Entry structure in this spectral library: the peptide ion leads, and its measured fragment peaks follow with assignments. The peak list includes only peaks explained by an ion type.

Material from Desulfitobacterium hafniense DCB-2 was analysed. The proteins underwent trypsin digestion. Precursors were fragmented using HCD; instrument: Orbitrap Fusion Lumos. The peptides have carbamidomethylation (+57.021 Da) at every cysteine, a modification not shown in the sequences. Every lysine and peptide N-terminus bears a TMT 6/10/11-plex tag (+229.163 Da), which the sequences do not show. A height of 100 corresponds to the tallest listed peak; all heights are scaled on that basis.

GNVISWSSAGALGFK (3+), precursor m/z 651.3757
120.08 9 Imm-F
159.09 74 Imm-W
230.17 97 whole tag
246.12 10 int(SW-CO)
274.12 16 int(SW)
376.28 63 y_1
401.24 18 b_2
472.31 17 a_3
500.31 63 b_3
523.35 31 y_2
580.37 100 y_3
585.40 11 a_4
613.39 57 b_4
682.41 26 b_5-H2O
693.45 31 y_4
700.42 60 b_5
821.51 15 y_6
886.51 14 b_6
973.54 16 b_7
1042.56 9 b_8-H2O
1043.56 10 b_8-H2O M+1
Confidence: high, 99%

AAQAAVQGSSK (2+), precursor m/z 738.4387
200.10 8 int(AQ)
230.17 100 whole tag
271.14 10 int(AQA)
273.21 27 a_1
301.21 48 b_1
344.25 16 a_2
372.25 44 b_2
376.28 19 y_1
463.31 20 y_2
472.31 21 a_3
500.31 73 b_3
543.35 16 a_4
550.34 15 y_3
571.34 68 b_4
607.37 47 y_4
614.39 14 a_5
642.38 85 b_5
713.46 8 a_6
717.41 6 y_5-H2O
718.40 17 y_5-NH3
729.92 11 precursor-NH3^2+
735.42 42 y_5
741.45 43 b_6
834.49 35 y_6
869.51 24 b_7
905.53 32 y_7
926.53 10 b_8
976.57 28 y_8
1013.56 8 b_9
1087.60 6 y_9-NH3
1104.63 14 y_9
1175.66 18 y_10
Confidence: high, 99%

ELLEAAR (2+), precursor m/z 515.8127
158.09 31 y_1-NH3
175.12 100 y_1
229.13 15 y_2-NH3
230.17 78 whole tag
300.17 8 y_3-NH3
314.17 10 int(LEA)
317.20 35 y_3
331.22 35 a_1
359.22 96 b_1
444.31 18 a_2
472.30 82 b_2
557.39 11 a_3
559.32 11 y_5
585.39 75 b_3
672.41 40 y_6
686.43 12 a_4
714.43 88 b_4
785.47 43 b_5
856.50 8 b_6
Confidence: high, 99%

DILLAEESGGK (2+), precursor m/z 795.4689
227.18 5 int(IL)
230.17 66 whole tag
345.20 99 b_1
376.28 14 y_1
430.29 37 a_2
433.30 14 y_2
458.29 82 b_2
490.32 23 y_3
543.38 16 a_3
571.37 100 b_3
577.36 39 y_4
656.46 11 a_4
684.46 61 b_4
688.39 7 y_5-H2O
706.40 29 y_5
755.49 35 b_5
786.46 5 precursor-H2O^2+
817.43 7 y_6-H2O
835.44 34 y_6
884.54 27 b_6
906.48 69 y_7
985.59 4 a_7
1013.58 20 b_7
1019.57 47 y_8
1100.61 9 b_8
1132.65 30 y_9
1214.66 4 b_10
1245.74 15 y_10
Confidence: high, 99%

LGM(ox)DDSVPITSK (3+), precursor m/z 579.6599
183.15 53 int(PI-CO)
211.15 15 int(PI)
215.14 2 int(IT)
230.17 18 whole tag
312.20 4 int(PIT)
315.26 4 a_1
343.26 8 b_1
376.28 18 y_1
378.75 4 y_5-H2O^2+
387.75 6 y_5^2+
400.28 11 b_2
463.31 33 y_2
483.32 3 b_3-CH4SO
546.35 3 y_3-H2O
547.32 9 b_3
564.36 100 y_3
598.35 9 b_4-CH4SO
662.35 7 b_4
677.45 19 y_4
713.38 23 b_5-CH4SO
774.50 37 y_5
777.37 16 b_5
800.41 20 b_6-CH4SO
836.41 4 a_6
846.40 13 b_6-H2O
864.41 23 b_6
899.48 6 b_7-CH4SO
935.48 9 a_7
963.48 10 b_7
Confidence: high, 99%